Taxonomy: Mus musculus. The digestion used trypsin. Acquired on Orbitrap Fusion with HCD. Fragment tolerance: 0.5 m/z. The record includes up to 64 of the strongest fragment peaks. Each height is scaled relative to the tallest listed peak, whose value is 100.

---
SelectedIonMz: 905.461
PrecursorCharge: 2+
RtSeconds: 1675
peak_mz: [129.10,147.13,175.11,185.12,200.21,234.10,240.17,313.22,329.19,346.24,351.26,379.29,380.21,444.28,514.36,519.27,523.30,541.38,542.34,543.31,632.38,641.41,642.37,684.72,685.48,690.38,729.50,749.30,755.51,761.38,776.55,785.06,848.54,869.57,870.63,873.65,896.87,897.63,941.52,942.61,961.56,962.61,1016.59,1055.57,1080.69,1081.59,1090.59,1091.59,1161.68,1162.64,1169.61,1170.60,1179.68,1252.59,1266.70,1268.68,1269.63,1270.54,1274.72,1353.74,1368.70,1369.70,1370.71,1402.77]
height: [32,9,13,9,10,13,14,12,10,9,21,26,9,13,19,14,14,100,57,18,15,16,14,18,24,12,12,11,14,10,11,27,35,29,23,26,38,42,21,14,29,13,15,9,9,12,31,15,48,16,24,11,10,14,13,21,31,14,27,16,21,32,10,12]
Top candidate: GALHYVNNPDSTPPLSK (confidence 99%)
Calculated mass: 1808.9057 Da | Explained intensity: 44% | Bond coverage: 13 of 16 | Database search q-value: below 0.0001 | Taxon: Mus musculus | Precursor neutral mass: 1808.907 Da | Residues whose order the peaks leave open: G1-A2, P9-D10, P14-L15
Labelled peaks: [(541.38, "y5"), (896.87, "precursor-H2O++"), (129.10, "b2"), (1269.63, "b12"), (869.57, "b8"), (785.06, "y14++"), (379.29, "b4"), (1169.61, "y11"), (1268.68, "y12"), (941.52, "y9"), (351.26, "a4"), (514.36, "a5"), (641.41, "b6"), (1270.54, "b12 13C"), (755.51, "b7"), (942.61, "y9 13C"), (1252.59, "b12-NH3"), (642.37, "y6"), (234.10, "y2"), (444.28, "y4"), (729.50, "y7"), (1081.59, "b10"), (1170.60, "y11 13C"), (1055.57, "y10"), (147.13, "y1"), (380.21, "b4 13C")]